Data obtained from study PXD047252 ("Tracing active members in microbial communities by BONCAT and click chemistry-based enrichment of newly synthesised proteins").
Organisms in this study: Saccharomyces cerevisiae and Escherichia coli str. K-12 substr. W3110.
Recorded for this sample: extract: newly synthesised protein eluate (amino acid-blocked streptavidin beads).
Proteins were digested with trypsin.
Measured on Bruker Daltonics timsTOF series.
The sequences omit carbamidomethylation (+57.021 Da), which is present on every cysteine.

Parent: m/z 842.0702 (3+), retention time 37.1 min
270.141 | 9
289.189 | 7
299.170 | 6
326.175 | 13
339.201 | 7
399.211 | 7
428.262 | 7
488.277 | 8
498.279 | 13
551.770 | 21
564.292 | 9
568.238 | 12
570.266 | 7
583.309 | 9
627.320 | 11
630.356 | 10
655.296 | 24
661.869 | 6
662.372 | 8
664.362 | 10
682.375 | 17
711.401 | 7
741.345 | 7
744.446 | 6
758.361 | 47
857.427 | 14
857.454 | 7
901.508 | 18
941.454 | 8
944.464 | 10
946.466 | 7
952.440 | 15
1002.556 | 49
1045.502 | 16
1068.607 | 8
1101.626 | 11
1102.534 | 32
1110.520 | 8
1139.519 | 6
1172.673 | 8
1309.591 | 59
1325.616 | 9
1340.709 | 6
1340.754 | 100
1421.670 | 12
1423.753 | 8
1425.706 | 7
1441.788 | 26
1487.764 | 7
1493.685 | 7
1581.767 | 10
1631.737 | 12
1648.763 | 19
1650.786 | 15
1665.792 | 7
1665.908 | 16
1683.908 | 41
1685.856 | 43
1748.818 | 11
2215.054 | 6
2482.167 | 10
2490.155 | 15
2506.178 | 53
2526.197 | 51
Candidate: [Gln->pyro-Glu]-QAQQELRDWNGLGTSVMEVSHR, very strong
Calculated monoisotopic mass: 2523.1925 Da
Mass error: -1.5 ppm
Intensity explained: 28%
Bond coverage: 11 of 21
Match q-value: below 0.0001
Protein's organism: Escherichia coli
Stretches of unproven order: Q1-E5, L6-D8, W9-G11, S20-R22
Annotation: 399.211 = y3 +SHR, 498.279 = y4 +V, 627.320 = y5 +E, 758.361 = y6 +M, 857.427 = y7 +V, 944.464 = y8 +S, 1045.502 = y9 +T, 1102.534 = y10 +G, 551.770 = y10²⁺, 568.238 = b5, 952.440 = b8 +LRD, 1309.591 = b11 +WNG, 655.296 = b11²⁺, 741.345 = y6-NH3, 1748.818 = b16-H2O
Further peaks fit a co-eluting peptide: ELTPAAVTGTLTTPVGR/2 at m/z 842.46, with 428.262 = y4, 583.309 = b6, 630.356 = y6, 682.375 = b7, 901.508 = y9, 1002.556 = y10, 1101.626 = y11, 1340.754 = y14